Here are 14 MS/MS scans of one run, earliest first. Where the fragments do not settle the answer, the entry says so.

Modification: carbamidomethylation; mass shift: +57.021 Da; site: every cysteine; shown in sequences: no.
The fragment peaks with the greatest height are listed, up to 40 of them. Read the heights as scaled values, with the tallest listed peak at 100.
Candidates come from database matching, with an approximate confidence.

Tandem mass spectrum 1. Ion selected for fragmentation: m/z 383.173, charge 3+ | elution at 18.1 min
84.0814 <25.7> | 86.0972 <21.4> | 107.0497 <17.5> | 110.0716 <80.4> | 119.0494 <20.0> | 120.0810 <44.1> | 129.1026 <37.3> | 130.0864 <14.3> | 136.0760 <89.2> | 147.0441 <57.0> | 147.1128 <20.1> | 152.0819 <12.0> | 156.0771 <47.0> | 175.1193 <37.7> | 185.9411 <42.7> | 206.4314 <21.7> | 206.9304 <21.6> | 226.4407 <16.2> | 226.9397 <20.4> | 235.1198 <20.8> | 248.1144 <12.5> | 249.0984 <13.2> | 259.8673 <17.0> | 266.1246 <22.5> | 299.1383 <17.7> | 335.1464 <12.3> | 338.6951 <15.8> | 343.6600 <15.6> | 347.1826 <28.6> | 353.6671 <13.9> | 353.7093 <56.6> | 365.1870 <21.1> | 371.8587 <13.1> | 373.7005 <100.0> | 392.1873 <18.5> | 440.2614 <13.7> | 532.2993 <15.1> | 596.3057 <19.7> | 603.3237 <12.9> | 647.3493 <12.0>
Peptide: none found

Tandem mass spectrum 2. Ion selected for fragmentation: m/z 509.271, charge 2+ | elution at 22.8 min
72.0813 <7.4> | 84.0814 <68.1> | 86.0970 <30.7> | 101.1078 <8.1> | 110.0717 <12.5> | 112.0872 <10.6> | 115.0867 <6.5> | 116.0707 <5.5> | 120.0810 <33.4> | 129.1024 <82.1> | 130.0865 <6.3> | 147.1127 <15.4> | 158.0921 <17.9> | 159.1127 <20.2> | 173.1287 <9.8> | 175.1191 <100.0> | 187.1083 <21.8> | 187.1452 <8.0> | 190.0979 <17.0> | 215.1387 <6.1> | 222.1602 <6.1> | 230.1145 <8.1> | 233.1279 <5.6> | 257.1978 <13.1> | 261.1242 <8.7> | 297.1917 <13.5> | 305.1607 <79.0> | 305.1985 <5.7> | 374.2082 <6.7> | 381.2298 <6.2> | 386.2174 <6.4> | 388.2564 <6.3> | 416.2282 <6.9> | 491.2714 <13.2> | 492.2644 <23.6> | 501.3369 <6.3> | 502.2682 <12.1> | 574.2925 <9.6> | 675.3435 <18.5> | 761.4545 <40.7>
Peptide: AGTITSTPNR [75%]; another sequence or form [25%]
Peak labels: 175.1191 [y1], 86.0970 [imm. L/I], 675.3435 [y6], 158.0921 [y1-NH3], 112.0872 [imm. R-NH3], 574.2925 [y5], 230.1145 [b3], 386.2174 [y3]

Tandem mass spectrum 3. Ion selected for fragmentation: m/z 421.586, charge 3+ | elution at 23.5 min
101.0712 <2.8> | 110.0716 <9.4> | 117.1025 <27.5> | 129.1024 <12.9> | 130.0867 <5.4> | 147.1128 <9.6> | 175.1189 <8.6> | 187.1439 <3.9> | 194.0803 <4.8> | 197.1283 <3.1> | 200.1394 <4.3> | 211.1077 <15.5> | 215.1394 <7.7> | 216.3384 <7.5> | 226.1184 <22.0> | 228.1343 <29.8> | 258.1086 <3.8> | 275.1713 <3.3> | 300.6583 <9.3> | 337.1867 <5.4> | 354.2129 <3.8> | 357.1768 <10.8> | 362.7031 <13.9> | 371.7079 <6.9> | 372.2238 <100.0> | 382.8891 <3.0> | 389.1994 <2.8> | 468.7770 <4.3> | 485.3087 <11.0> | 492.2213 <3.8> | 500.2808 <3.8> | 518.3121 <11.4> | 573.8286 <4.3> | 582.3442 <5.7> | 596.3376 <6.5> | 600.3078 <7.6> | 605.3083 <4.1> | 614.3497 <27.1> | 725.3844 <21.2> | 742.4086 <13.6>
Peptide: unassigned

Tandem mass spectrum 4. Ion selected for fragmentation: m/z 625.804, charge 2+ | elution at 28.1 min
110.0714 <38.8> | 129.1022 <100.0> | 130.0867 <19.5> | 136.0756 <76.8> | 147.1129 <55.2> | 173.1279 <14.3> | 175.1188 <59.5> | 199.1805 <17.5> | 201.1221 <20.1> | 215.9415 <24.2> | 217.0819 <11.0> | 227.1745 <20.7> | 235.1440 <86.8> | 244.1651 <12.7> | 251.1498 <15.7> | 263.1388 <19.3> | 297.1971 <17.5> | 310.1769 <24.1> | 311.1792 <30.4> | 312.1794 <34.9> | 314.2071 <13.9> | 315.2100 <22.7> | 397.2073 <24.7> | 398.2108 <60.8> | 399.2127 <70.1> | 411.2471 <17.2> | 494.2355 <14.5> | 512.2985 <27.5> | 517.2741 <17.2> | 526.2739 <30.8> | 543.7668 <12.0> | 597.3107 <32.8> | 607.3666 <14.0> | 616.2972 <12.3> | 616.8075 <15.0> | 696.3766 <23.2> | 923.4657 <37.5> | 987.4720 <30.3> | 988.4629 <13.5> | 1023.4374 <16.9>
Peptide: unassigned

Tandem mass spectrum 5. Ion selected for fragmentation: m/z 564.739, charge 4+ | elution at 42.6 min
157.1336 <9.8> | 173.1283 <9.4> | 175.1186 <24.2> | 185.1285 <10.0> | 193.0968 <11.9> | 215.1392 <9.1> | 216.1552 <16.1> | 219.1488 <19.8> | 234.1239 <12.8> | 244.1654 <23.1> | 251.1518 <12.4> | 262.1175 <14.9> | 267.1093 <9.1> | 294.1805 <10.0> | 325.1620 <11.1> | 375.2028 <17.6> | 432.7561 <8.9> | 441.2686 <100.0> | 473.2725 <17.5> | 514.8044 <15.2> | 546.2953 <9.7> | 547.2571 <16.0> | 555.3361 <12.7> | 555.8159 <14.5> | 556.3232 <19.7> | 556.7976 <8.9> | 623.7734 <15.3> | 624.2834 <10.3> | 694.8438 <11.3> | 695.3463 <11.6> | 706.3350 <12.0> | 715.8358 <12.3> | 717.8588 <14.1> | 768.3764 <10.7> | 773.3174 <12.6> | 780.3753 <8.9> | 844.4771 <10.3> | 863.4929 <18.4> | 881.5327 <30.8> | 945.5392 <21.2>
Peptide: no peptide assigned

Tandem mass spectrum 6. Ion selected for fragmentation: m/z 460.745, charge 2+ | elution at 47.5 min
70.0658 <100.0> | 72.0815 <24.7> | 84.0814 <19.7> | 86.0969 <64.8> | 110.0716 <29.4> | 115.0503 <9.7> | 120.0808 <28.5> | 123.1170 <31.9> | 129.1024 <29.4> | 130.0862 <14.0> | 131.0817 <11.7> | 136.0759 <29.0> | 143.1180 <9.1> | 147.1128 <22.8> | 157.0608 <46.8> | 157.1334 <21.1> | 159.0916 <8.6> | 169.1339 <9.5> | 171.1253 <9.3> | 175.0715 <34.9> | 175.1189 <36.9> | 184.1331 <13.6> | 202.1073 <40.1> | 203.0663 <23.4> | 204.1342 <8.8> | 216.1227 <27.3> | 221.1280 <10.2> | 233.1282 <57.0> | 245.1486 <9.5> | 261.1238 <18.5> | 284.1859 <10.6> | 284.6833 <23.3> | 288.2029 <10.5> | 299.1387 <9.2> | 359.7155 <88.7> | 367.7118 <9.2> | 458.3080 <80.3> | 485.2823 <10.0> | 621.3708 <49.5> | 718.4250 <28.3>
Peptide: SDPYGIIR [80%]; another sequence or form [20%]
Peak labels: 70.0658 [imm. P], 359.7155 [y6^2], 458.3080 [y4], 86.0969 [imm. L/I], 233.1282 [int(PY-CO)], 621.3708 [y5], 175.1189 [y1], 175.0715 [a2], 136.0759 [imm. Y], 718.4250 [y6], 203.0663 [b2], 261.1238 [int(PY)], 288.2029 [y2]

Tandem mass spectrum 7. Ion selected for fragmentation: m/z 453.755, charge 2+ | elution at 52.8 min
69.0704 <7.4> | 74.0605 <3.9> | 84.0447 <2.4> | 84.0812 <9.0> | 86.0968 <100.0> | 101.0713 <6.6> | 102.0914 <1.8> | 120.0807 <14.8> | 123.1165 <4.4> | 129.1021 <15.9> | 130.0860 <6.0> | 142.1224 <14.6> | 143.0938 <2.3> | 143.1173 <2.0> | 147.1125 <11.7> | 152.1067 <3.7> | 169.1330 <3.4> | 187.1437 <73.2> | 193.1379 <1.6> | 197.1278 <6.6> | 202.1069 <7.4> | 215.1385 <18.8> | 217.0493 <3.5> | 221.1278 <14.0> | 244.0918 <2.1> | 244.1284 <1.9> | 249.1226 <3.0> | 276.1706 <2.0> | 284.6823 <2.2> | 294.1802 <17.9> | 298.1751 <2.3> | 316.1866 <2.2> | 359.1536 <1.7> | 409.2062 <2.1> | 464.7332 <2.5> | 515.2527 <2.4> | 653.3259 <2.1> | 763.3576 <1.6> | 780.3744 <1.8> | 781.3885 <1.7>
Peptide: none found

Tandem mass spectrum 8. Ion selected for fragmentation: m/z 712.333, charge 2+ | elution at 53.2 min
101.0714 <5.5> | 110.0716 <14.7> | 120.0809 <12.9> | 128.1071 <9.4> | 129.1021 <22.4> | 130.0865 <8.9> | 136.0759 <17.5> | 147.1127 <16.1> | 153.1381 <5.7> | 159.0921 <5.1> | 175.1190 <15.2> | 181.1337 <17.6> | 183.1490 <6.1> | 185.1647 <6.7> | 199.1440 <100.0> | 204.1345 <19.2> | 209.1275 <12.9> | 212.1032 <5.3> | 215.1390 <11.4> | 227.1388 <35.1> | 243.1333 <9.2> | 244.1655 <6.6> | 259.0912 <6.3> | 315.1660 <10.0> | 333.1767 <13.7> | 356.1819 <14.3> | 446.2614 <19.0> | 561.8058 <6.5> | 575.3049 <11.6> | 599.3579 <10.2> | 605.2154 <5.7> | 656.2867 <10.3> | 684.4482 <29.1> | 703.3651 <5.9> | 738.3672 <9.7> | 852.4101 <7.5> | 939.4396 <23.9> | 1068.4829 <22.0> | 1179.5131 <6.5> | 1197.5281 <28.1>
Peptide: not identified

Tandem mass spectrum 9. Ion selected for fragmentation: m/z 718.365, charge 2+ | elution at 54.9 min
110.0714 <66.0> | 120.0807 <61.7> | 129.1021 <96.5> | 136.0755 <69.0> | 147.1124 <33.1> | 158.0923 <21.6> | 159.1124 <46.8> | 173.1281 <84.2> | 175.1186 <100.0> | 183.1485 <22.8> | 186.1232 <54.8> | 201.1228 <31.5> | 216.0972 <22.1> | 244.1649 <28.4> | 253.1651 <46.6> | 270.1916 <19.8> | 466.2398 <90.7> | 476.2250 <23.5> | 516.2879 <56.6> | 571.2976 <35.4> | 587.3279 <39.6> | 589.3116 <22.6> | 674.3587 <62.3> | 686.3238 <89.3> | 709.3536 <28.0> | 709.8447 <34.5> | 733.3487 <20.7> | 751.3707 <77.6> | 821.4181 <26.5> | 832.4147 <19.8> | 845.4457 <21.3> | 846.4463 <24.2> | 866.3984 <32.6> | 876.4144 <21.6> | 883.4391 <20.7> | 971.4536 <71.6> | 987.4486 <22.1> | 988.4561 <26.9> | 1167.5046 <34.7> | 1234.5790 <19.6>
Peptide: unassigned
Part of the spectrum fits: IRWDDGLDQYR, charge 2, m/z 718.85; its peaks: 175.1186 [y1], 270.1916 [b2], 466.2398 [y3], 571.2976 [b4], 686.3238 [b5], 751.3707 [y6], 866.3984 [y7], 971.4536 [b8], 1167.5046 [y9]

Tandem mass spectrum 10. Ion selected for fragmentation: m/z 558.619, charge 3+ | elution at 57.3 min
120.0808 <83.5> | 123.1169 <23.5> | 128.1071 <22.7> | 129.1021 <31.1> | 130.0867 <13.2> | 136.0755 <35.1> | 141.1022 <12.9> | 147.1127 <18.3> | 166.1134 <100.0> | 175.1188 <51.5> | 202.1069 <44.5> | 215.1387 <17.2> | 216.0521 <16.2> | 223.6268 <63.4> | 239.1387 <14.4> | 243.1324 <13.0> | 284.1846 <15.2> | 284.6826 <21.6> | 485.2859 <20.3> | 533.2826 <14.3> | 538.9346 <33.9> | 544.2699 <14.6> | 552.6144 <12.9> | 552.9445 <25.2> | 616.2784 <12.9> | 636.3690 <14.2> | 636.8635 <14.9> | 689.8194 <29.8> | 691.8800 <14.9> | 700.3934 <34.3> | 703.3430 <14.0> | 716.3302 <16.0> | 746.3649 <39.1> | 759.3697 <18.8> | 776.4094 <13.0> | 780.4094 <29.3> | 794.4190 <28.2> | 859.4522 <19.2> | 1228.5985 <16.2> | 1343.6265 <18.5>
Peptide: unknown

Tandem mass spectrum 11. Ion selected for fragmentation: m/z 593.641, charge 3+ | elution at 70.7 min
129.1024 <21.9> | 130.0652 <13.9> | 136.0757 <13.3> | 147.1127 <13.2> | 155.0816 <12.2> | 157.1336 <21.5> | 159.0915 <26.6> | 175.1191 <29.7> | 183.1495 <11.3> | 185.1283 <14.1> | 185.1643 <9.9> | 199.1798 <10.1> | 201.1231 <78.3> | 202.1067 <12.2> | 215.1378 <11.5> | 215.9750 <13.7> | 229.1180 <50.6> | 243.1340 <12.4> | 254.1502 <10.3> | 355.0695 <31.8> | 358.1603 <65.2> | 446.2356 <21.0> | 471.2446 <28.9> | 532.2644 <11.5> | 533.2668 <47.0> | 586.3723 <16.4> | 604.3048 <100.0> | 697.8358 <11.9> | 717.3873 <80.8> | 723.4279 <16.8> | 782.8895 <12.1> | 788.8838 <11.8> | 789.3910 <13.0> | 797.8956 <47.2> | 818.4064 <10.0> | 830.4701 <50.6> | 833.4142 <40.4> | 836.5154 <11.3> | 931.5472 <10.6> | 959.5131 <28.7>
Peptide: none found
Part of the spectrum fits: DLELLASGVDR, charge 2, m/z 594.32; its peaks: 175.1191 [y1], 229.1180 [b2], 358.1603 [b3], 446.2356 [y4], 471.2446 [b4], 533.2668 [y5], 604.3048 [y6], 717.3873 [y7], 830.4701 [y8], 959.5131 [y9]

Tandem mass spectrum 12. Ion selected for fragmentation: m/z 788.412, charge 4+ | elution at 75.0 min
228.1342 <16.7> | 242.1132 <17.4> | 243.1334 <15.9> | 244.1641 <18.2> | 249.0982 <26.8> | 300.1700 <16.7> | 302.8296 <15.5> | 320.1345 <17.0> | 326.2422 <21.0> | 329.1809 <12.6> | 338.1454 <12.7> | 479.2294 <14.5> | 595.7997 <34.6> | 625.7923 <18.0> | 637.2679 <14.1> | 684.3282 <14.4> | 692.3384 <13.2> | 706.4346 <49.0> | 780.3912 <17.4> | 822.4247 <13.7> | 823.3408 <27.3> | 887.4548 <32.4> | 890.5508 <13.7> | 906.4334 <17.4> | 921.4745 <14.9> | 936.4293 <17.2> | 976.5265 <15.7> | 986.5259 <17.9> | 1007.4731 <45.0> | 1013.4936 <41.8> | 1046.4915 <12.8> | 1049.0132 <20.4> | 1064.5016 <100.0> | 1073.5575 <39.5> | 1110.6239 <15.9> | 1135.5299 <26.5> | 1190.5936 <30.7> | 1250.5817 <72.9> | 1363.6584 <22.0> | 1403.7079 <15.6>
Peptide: not identified

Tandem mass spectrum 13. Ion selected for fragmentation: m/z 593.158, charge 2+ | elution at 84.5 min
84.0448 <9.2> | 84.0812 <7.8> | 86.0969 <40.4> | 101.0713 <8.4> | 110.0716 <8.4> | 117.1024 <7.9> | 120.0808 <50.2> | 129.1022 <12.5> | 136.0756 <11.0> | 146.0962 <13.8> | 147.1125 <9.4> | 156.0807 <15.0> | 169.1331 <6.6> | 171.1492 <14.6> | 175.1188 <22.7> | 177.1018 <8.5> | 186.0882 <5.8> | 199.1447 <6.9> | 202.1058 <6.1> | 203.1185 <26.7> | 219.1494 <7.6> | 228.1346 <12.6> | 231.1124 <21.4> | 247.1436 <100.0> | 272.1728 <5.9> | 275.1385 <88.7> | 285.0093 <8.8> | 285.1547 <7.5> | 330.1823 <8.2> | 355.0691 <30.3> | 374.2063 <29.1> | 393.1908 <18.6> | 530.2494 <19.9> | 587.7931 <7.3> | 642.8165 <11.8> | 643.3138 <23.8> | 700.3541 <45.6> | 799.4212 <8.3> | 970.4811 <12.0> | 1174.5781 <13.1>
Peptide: unknown

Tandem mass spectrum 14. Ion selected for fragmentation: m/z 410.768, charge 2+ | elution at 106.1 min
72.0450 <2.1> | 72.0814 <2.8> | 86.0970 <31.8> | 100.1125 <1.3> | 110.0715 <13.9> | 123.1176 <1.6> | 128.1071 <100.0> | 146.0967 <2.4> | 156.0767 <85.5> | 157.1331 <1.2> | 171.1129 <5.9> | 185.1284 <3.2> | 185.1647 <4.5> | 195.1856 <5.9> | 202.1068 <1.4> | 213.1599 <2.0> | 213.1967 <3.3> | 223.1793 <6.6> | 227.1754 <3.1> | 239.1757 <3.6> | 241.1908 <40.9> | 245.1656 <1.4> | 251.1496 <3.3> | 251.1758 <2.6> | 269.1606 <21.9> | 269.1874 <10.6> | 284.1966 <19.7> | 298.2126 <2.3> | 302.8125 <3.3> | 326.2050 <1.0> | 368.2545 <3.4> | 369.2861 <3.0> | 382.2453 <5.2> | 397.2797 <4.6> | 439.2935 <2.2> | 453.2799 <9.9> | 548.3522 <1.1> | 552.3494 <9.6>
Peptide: unassigned

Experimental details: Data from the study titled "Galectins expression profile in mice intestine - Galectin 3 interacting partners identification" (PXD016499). Species sampled: Mus musculus. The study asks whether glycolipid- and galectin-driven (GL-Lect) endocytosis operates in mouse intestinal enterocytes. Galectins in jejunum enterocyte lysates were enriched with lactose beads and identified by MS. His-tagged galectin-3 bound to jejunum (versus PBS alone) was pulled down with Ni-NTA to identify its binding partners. Enzyme: trypsin. Fragmentation was done with HCD.